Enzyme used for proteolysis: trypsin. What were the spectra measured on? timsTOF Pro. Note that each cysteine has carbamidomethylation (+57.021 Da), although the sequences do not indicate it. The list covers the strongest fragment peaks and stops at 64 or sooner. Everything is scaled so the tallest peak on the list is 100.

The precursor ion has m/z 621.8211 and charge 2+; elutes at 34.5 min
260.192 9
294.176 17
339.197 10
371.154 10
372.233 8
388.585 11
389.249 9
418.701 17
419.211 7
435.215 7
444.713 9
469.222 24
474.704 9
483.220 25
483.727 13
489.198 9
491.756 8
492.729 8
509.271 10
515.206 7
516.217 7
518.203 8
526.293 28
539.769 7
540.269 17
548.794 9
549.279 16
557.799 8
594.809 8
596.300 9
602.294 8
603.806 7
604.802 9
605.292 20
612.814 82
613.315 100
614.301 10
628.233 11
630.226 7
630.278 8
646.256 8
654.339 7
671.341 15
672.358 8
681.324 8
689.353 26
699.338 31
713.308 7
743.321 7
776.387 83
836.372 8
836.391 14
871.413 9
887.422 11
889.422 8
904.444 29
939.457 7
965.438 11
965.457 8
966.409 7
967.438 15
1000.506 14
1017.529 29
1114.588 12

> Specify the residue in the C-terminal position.
K, that is, lysine.

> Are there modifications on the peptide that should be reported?
No.

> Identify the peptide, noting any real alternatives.
QPLQSYHELK (99%)

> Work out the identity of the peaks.
260.19 y2+; 526.29 y4+; 689.35 y5+; 776.39 y6+; 904.44 y7+; 1017.53 y8+; 509.27 y8++; 1114.59 y9+; 557.80 y9++; 339.20 b3+; 671.34 y5-H2O+; 887.42 y7-NH3+; 1000.51 y8-NH3+; 548.79 y9-H2O++; 549.28 y9-NH3++; 699.34 b6-H2O+; 836.39 b7-H2O+; 418.70 b7-H2O++; 965.46 b8-H2O+; 966.41 b8-NH3+; 483.22 b8-H2O++; 483.73 b8-NH3++; 539.77 b9-H2O++; 540.27 b9-NH3++; 612.81 prec-H2O++; 613.32 prec-NH3++; 516.22 internal QSYH

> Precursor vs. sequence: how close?
The computed m/z is 621.8275; the error is therefore -10.3 ppm.

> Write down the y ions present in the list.
y2, y4, y5, y6, y7, y8 and y9.

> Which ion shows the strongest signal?
Ion prec-NH3++ is the peak at m/z 613.315: the whole peptide after loss of ammonia.

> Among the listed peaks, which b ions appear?
b3.